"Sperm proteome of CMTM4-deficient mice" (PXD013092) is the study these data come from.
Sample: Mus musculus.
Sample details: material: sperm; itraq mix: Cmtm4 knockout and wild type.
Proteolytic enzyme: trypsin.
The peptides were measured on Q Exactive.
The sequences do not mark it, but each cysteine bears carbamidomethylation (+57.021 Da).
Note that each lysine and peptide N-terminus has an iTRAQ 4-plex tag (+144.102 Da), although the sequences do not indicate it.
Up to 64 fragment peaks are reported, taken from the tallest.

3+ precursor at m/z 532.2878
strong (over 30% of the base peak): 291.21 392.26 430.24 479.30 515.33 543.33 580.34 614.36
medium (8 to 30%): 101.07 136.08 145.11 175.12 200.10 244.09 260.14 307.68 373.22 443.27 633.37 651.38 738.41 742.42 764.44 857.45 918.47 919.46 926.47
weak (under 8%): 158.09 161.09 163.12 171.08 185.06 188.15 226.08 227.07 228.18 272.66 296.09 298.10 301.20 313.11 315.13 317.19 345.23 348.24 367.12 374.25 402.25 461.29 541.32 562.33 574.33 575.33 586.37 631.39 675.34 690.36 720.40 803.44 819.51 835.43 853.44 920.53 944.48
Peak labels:
291.21 y1 +K
392.26 y2 +T
479.30 y3 +S
580.34 y4 +T
651.38 y5 +A
738.41 y6 +S
853.44 y7 +D
260.14 b1 +D
373.22 b2 +L
430.24 b3 +G
543.33 b4 +L
614.36 b5 +A
742.42 b6 +Q
857.45 b7 +D
944.48 b8 +S
374.25 y2-H2O
461.29 y3-H2O
562.33 y4-H2O
633.37 y5-H2O
317.19 y5-H2O 2+
720.40 y6-H2O
835.43 y7-H2O
926.47 b8-H2O
345.23 a2
402.25 a3
515.33 a4
586.37 a5
200.10 internal-AQ
244.09 internal-QD
315.13 internal-AQD
101.07 imm. Q
145.11 whole tag
Leading candidate: DLGLAQDSATSTK
Certainty: confident, 99%
Mods: only the fixed ones; Calculated monoisotopic mass: 1593.8454 Da; Precursor mass error: -2.4 ppm; Matched intensity: 77%; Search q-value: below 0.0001; From protein: 3-hydroxyisobutyrate dehydrogenase, mitochondrial (Hibadh, Q99L13); Location: 284-296; Species: Mus musculus; Neutral mass: 1593.842 Da; Order not shown by the fragments: none